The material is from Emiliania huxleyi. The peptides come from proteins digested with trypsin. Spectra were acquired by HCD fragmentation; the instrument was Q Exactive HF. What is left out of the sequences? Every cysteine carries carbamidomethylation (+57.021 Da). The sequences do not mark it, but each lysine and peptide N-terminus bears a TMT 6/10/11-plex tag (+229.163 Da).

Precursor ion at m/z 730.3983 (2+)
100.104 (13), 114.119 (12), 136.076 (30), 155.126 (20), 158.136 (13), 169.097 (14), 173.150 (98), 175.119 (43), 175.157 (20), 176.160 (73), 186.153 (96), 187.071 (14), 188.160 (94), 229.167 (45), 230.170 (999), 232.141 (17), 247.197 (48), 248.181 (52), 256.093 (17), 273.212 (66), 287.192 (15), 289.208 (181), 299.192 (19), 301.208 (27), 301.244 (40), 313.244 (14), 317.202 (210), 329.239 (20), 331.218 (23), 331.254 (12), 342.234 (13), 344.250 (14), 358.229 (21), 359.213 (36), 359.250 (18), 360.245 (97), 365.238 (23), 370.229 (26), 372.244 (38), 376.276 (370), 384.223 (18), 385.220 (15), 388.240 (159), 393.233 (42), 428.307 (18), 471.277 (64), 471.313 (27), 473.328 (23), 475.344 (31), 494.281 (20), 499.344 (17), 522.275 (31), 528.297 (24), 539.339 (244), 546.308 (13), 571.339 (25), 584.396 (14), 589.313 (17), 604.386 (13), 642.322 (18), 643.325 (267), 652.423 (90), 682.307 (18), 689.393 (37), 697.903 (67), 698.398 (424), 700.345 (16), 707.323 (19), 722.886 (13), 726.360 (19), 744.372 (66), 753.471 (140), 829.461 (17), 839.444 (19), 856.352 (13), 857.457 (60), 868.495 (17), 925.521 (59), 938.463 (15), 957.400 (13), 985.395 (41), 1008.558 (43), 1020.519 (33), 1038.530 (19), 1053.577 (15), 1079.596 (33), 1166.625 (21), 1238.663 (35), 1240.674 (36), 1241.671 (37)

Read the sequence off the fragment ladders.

The neutral mass of the precursor (m/z 730.3983, 2+) is 1458.782 Da.

y ladder as read from the C-terminus, with water plus a proton (19.018) as the base:
y1 376.276: +357.258 = K(+229.16)
y2 539.339: +163.063 = Y
y3 652.423: +113.084 = L/I
y4 753.471: +101.048 = T
y5 868.495: +115.024 = D
y6 925.521: +57.026 = G
The last y ion falls 534.27 short of MH+, which corresponds to an open gap

b series, read from the N-terminus, beginning at a proton (1.007):
b1 317.202: +316.195 = S with the terminal +229.16
b2 388.240: +71.038 = A
b? 707.323: +319.083 = an open gap

Joining the ladders at b 388.240 and y 925.521: 147.04 = M(+15.99)

The sequence assigned to this spectrum is SAM[+15.9949]GDTIYK, and its computed mass is 1458.779 Da. Caveat: nothing in these steps tells L from I.

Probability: 99%
Labelled peaks: 376.28 [y1], 539.34 [y2], 652.42 [y3], 753.47 [y4], 868.50 [y5], 925.52 [y6], 317.20 [b1], 388.24 [b2], 707.32 [b5], 359.25 [y1-NH3], 1008.56 [y7-CH4SO], 1079.60 [y8-CH4SO], 370.23 [b2-H2O], 471.28 [b3-CH4SO], 528.30 [b4-CH4SO], 643.33 [b5-CH4SO], 744.37 [b6-CH4SO], 857.46 [b7-CH4SO], 1020.52 [b8-CH4SO], 289.21 [a1], 360.25 [a2], 698.40 [precursor-CH4SO²⁺], 136.08 [immonium Y], 230.17 [tag ion]